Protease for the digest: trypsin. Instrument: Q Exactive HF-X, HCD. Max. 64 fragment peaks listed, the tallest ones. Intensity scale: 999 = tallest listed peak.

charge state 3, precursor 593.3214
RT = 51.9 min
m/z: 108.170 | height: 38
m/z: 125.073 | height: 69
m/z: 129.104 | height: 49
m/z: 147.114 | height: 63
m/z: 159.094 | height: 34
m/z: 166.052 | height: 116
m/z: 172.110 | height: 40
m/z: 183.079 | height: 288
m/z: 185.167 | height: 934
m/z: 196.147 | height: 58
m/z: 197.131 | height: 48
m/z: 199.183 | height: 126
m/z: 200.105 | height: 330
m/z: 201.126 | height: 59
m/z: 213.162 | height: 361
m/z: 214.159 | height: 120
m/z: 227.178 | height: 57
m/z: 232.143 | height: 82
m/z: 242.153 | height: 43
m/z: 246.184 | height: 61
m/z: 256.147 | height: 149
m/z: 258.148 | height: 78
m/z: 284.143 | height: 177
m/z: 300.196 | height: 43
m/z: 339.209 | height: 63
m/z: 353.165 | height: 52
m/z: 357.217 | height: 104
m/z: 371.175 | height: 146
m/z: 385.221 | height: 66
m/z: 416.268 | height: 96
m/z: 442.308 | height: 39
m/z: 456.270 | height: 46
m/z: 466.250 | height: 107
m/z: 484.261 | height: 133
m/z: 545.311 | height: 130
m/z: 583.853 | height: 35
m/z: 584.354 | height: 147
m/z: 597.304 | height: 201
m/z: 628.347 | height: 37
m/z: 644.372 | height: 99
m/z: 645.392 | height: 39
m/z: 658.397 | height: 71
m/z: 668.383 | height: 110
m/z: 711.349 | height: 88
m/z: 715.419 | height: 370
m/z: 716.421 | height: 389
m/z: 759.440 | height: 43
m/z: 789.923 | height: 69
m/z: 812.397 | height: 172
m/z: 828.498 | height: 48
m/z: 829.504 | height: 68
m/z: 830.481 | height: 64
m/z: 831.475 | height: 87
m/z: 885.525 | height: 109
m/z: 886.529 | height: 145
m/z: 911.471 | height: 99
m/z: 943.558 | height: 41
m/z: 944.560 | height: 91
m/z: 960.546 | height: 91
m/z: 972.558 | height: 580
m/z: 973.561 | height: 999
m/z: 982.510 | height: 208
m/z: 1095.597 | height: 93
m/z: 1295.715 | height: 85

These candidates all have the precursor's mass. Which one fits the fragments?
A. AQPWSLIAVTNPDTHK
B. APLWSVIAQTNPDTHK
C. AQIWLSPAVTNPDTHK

A (AQPWSLIAVTNPDTHK).

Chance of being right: 0.99
Fragment ions:
| m/z | ion |
|---|---|
| 200.11 | b2 |
| 183.08 | b2-NH3 |
| 982.51 | y9 |
| 597.30 | y5 |
| 812.40 | y7 |
| 371.18 | internal PWS |
| 484.26 | internal PWSL |
| 668.38 | internal PWSLIA |
| 911.47 | y8 |
| 1095.60 | y10 |
| 711.35 | y6 |
| 1295.72 | y12 |
| 789.92 | y14++ |
| 385.22 | y3 |
| 147.11 | y1 |
| 353.17 | internal PWS-H2O |
| 129.10 | y1-H2O |
| 172.11 | a2 |
| 159.09 | imm. W |